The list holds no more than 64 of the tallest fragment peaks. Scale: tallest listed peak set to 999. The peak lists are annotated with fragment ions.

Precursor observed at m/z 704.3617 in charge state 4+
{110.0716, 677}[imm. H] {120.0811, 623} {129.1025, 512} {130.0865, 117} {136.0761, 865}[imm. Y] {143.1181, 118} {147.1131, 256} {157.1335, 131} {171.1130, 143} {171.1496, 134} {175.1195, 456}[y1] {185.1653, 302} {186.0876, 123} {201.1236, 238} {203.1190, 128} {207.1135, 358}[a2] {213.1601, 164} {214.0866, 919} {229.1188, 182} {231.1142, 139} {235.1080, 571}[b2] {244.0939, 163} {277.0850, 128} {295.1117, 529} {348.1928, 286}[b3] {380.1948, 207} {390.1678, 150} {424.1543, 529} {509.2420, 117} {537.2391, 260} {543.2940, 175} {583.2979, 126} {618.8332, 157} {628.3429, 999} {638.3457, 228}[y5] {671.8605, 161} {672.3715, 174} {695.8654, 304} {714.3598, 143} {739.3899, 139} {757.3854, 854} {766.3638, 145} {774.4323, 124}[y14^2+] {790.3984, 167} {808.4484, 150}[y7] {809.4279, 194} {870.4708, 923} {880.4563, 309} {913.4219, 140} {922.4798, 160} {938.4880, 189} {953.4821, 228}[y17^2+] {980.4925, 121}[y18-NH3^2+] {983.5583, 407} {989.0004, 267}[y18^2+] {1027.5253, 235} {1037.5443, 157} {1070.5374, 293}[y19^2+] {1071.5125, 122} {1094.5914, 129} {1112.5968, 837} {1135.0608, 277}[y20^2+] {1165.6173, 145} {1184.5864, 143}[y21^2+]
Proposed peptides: {"YALVVEYANEDARQEVGVAVHTPQR": 0.90}
Modified residues: none | Mass error: +2.9 ppm | Protein match: Laminin subunit alpha-5 (LAMA5, O15230) | Residues: 1109-1133 | Organism: Homo sapiens | Measured neutral mass: 2813.418 Da | Order not shown by the fragments: Y1-A2, N9-D11, A12-V18, A19-V20, H21-Q24

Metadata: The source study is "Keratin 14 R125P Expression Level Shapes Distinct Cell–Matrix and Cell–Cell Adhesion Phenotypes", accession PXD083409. Derived from Homo sapiens. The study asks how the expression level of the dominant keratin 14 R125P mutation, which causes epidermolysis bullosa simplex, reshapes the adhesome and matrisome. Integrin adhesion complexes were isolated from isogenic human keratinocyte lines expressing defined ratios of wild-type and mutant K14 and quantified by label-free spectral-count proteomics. The sample: material: integrin adhesion complexes from keratinocytes; time: 72 h culture; extract: DTBP-crosslinked integrin adhesion complex isolation, in-gel trypsin digestion. enzyme=trypsin. MS instrument: Q Exactive HF.